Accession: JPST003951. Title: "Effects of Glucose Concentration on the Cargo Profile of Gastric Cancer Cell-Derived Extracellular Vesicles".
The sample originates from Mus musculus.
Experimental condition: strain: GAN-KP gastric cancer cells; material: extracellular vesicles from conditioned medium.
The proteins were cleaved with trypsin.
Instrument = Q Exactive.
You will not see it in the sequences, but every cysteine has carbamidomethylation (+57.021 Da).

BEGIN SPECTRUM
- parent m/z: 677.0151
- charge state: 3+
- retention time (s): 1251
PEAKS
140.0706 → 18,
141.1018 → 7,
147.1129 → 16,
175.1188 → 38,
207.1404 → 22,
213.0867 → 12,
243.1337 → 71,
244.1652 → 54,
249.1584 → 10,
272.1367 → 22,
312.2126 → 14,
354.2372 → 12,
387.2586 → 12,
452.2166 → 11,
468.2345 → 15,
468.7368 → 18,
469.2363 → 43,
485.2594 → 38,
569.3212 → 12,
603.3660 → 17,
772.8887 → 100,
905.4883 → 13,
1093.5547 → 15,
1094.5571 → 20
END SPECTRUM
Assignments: 175.1188 -> y1 +R, 603.3660 -> y5, 905.4883 -> y8 +SSQ, 1093.5547 -> y10 +ST, 772.8887 -> y15^2, 485.2594 -> b4, 243.1337 -> b4^2, 468.7368 -> b9^2, 468.2345 -> b4-NH3, 213.0867 -> DP internal, 272.1367 -> RD internal, 452.2166 -> PPAAD internal, 1094.5571 -> y10 isotope
Best candidate: GRRDPPAADSTSSQAFPLR
Probability: 0.90
Modified residues: none | Monoisotopic mass: 2028.0137 Da | Share of listed intensity explained: 64% | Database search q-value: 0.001 | From protein: Gag protein (Q6YIY0) | Residues: 198-216 | Organism: Mus musculus | Measured neutral mass: 2028.023 Da | Order not fixed by the main ion series: G1-D4, P5-D9, S10-T11, S12-Q14, A15-L18